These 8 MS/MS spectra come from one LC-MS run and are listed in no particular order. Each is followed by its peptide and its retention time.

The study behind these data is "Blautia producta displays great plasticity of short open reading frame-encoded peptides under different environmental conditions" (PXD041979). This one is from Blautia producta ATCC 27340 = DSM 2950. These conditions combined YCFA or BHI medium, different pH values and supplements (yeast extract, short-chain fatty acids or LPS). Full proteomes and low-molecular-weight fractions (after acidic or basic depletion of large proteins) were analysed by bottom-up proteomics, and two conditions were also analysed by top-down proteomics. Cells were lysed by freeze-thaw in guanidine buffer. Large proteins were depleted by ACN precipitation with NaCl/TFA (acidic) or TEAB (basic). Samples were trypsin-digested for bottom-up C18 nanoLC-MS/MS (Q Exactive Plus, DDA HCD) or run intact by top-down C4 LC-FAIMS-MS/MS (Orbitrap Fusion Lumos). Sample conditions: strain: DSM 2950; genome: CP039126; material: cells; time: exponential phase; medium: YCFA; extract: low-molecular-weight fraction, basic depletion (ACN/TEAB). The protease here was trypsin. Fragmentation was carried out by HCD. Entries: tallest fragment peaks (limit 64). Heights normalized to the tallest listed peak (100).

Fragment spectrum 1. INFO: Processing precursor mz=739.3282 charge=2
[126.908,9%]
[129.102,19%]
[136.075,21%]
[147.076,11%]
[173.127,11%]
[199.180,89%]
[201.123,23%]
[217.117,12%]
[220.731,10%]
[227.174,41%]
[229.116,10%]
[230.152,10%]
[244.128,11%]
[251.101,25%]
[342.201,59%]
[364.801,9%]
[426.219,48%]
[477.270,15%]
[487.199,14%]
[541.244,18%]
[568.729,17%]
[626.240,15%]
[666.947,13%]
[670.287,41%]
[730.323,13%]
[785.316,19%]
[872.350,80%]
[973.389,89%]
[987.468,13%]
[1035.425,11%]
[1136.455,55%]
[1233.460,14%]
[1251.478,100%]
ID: LLDYTSDEDHNR
Estimated probability: 0.99
Peak assignments: 426.219 -> y3 +HNR; 541.244 -> y4 +D; 670.287 -> y5 +E; 785.316 -> y6 +D; 872.350 -> y7 +S; 973.389 -> y8 +T; 487.199 -> y8^2; 1136.455 -> y9 +Y; 568.729 -> y9^2; 1251.478 -> y10 +D; 626.240 -> y10^2; 227.174 -> b2 +LL; 342.201 -> b3 +D; 1233.460 -> y10-H2O; 199.180 -> a2; 730.323 -> prec-H2O^2; 201.123 -> internal LD-CO; 229.116 -> internal LD; 136.075 -> imm. Y
RT: 40.8 min

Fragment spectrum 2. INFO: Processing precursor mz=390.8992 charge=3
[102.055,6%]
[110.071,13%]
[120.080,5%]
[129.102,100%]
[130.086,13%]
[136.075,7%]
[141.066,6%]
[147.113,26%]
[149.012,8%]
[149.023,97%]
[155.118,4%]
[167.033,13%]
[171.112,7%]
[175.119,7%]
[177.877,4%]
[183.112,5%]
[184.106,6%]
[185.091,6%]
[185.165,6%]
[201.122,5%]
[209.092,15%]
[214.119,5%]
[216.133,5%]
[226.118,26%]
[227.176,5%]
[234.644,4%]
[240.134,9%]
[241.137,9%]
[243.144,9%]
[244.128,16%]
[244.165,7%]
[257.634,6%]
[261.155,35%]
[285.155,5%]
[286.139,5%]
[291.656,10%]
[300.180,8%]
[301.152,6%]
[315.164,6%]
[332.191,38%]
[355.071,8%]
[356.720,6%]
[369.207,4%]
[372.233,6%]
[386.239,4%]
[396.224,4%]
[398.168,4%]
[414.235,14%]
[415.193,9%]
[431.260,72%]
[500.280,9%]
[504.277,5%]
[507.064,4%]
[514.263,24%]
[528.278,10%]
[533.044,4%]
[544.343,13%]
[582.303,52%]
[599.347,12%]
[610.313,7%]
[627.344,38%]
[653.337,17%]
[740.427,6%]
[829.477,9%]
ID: VNKGDIIVANK
Estimated probability: 0.99
Peak assignments: 147.113 -> y1 +K; 261.155 -> y2 +N; 332.191 -> y3 +A; 431.260 -> y4 +V; 216.133 -> y4^2; 544.343 -> y5 +I; 829.477 -> y8 +GDI; 214.119 -> b2 +VN; 514.263 -> b5 +KGD; 257.634 -> b5^2; 627.344 -> b6 +I; 740.427 -> b7 +I; 129.102 -> y1-H2O; 130.086 -> y1-NH3; 243.144 -> y2-H2O; 244.128 -> y2-NH3; 315.164 -> y3-NH3; 414.235 -> y4-NH3; 610.313 -> b6-NH3; 504.277 -> b10-NH3^2; 599.347 -> a6; 285.155 -> internal VAN; 286.139 -> internal GDI; 301.152 -> internal KGD; 415.193 -> internal NKGD
RT: 29.0 min

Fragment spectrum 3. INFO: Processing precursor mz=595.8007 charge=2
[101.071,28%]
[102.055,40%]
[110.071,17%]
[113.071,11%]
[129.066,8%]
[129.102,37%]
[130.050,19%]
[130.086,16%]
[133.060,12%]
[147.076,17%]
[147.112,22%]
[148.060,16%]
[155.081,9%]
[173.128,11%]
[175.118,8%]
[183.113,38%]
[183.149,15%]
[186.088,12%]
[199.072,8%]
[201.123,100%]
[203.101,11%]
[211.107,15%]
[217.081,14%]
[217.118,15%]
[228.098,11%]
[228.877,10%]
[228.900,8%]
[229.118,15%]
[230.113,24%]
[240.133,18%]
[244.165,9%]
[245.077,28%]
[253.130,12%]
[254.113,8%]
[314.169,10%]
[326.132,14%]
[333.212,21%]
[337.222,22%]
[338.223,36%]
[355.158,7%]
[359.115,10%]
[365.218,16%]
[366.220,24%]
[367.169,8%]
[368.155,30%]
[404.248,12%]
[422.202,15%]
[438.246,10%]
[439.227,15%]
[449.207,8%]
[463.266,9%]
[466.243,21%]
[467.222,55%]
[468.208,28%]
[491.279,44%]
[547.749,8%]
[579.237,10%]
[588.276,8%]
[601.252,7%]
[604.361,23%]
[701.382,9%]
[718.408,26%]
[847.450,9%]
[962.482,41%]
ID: EVDENLSASVK
Estimated probability: 0.99
Peak assignments: 147.112 -> y1 +K; 333.212 -> y3 +SV; 404.248 -> y4 +A; 491.279 -> y5 +S; 604.361 -> y6 +L; 718.408 -> y7 +N; 847.450 -> y8 +E; 962.482 -> y9 +D; 229.118 -> b2 +EV; 129.102 -> y1-H2O; 130.086 -> y1-NH3; 701.382 -> y7-NH3; 211.107 -> b2-H2O; 326.132 -> b3-H2O; 102.055 -> a1; 201.123 -> a2
RT: 44.5 min

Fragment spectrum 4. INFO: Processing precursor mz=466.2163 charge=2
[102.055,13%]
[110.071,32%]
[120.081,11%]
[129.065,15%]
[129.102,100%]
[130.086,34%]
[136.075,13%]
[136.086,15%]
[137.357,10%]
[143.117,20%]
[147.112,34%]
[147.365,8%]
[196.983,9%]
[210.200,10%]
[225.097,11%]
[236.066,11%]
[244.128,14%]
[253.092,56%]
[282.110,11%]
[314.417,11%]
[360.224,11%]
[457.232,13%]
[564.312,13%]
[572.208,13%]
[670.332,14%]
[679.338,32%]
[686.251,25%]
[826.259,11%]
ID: DHDGFNVK
Estimated probability: 0.99
Peak assignments: 147.112 -> y1 +K; 360.224 -> y3 +NV; 564.312 -> y5 +GF; 679.338 -> y6 +D; 253.092 -> b2 +DH; 572.208 -> b5 +DGF; 686.251 -> b6 +N; 129.102 -> y1-H2O; 130.086 -> y1-NH3; 225.097 -> a2; 110.071 -> imm. H; 120.081 -> imm. F
RT: 26.6 min

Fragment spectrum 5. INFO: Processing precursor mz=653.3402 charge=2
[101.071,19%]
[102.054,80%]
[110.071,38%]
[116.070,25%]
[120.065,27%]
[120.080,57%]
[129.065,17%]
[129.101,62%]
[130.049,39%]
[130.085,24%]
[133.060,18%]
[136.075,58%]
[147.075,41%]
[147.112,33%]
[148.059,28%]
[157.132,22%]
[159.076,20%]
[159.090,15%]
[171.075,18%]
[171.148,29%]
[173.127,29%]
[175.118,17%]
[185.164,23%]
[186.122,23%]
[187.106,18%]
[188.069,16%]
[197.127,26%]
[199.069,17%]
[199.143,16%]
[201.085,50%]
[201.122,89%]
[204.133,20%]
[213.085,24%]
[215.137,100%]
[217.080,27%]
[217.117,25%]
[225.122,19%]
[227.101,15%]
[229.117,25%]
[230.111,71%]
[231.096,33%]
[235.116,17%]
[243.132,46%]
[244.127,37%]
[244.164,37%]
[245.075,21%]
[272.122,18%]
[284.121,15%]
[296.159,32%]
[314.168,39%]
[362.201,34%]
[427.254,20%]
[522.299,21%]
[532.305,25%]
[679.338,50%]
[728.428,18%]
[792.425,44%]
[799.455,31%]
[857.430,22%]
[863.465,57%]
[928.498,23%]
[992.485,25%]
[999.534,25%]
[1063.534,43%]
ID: ELAEAIM(+15.99)GISAGK
Estimated probability: 0.99
Peak assignments: 147.112 -> y1 +K; 204.133 -> y2 +G; 362.201 -> y4 +SA; 532.305 -> y6 +GI; 679.338 -> y7 +M(+15.99); 792.425 -> y8 +I; 863.465 -> y9 +A; 1063.534 -> y11 +AE; 243.132 -> b2 +EL; 314.168 -> b3 +A; 129.101 -> y1-H2O; 130.085 -> y1-NH3; 186.122 -> y2-H2O; 187.106 -> y2-NH3; 728.428 -> y8-CH4SO; 928.498 -> y10-CH4SO; 999.534 -> y11-CH4SO; 225.122 -> b2-H2O; 296.159 -> b3-H2O; 102.054 -> a1; 215.137 -> a2; 272.122 -> internal AEA
RT: 70.8 min

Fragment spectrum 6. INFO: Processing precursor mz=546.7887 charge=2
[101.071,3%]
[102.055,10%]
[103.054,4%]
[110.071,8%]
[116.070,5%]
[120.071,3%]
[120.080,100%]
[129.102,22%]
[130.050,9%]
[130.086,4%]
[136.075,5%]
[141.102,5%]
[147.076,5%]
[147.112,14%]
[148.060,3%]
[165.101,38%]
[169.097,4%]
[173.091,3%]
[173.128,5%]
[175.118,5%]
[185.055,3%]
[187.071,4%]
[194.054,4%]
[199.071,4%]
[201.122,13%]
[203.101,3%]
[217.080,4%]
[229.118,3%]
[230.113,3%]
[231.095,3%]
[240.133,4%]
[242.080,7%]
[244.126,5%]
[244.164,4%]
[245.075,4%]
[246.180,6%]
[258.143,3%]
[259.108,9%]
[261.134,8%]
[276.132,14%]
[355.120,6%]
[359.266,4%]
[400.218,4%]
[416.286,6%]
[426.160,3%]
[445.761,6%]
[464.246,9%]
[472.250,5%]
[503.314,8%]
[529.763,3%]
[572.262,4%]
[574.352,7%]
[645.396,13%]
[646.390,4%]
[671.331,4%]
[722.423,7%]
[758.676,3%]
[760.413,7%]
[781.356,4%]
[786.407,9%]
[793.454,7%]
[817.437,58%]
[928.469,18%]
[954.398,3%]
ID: FQGDAASGLVK
Estimated probability: 0.99
Peak assignments: 147.112 -> y1 +K; 246.180 -> y2 +V; 359.266 -> y3 +L; 416.286 -> y4 +G; 503.314 -> y5 +S; 574.352 -> y6 +A; 645.396 -> y7 +A; 760.413 -> y8 +D; 817.437 -> y9 +G; 276.132 -> b2 +FQ; 129.102 -> y1-H2O; 130.086 -> y1-NH3; 400.218 -> y9-H2O^2; 928.469 -> y10-NH3; 464.246 -> y10-H2O^2; 259.108 -> b2-NH3; 187.071 -> internal DA; 230.113 -> internal AAS; 240.133 -> internal SGL-H2O; 258.143 -> internal SGL; 101.071 -> imm. Q; 120.080 -> imm. F
RT: 47.8 min

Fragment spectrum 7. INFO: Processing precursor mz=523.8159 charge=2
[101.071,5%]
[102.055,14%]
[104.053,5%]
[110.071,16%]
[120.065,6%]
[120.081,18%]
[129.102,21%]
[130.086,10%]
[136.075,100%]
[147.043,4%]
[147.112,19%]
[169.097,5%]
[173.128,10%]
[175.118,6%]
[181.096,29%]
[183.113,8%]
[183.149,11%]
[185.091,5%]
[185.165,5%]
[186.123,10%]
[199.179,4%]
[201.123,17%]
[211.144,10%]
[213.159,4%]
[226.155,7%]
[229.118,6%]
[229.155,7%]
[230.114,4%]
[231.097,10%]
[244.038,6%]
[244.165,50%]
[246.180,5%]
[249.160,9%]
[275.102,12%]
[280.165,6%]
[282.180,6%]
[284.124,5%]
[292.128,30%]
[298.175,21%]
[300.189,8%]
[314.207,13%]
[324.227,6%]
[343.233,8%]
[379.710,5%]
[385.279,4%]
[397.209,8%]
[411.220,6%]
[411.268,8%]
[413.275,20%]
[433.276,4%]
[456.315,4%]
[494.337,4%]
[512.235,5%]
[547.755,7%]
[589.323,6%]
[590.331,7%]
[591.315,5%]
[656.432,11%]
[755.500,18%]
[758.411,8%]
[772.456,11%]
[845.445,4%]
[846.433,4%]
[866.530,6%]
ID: YQVTVLVPK
Estimated probability: 0.99
Peak assignments: 147.112 -> y1 +K; 244.165 -> y2 +P; 343.233 -> y3 +V; 456.315 -> y4 +L; 656.432 -> y6 +TV; 755.500 -> y7 +V; 292.128 -> b2 +YQ; 591.315 -> b5 +VTV; 129.102 -> y1-H2O; 130.086 -> y1-NH3; 226.155 -> y2-H2O; 866.530 -> y8-NH3; 433.276 -> y8-H2O^2; 275.102 -> b2-NH3; 282.180 -> internal VTV-H2O; 300.189 -> internal VTV; 314.207 -> internal TVL; 413.275 -> internal VTVL; 101.071 -> imm. Q; 136.075 -> imm. Y
RT: 65.4 min

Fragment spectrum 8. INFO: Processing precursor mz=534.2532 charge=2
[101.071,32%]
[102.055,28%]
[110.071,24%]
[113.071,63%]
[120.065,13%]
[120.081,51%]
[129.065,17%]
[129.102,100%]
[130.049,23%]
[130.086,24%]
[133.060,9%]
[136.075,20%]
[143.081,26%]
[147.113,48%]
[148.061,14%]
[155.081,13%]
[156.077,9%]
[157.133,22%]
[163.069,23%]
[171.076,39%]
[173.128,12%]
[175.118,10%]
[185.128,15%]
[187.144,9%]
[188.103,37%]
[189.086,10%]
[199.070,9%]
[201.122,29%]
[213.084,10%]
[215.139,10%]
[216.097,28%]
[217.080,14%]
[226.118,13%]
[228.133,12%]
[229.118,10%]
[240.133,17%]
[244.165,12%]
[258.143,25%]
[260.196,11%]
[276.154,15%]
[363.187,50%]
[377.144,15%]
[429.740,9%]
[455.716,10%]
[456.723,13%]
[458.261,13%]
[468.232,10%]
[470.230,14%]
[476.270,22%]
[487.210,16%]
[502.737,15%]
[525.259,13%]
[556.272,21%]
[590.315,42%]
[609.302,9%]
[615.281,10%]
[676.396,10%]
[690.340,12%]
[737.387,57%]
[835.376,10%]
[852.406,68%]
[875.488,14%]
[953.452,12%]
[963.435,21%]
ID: NTDFNLSEK
Estimated probability: 0.99
Peak assignments: 147.113 -> y1 +K; 276.154 -> y2 +E; 363.187 -> y3 +S; 476.270 -> y4 +L; 590.315 -> y5 +N; 737.387 -> y6 +F; 852.406 -> y7 +D; 953.452 -> y8 +T; 216.097 -> b2 +NT; 129.102 -> y1-H2O; 130.086 -> y1-NH3; 258.143 -> y2-H2O; 458.261 -> y4-H2O; 835.376 -> y7-NH3; 199.070 -> b2-NH3; 188.103 -> a2; 377.144 -> internal DFN; 102.055 -> imm. E; 120.081 -> imm. F
RT: 44.6 min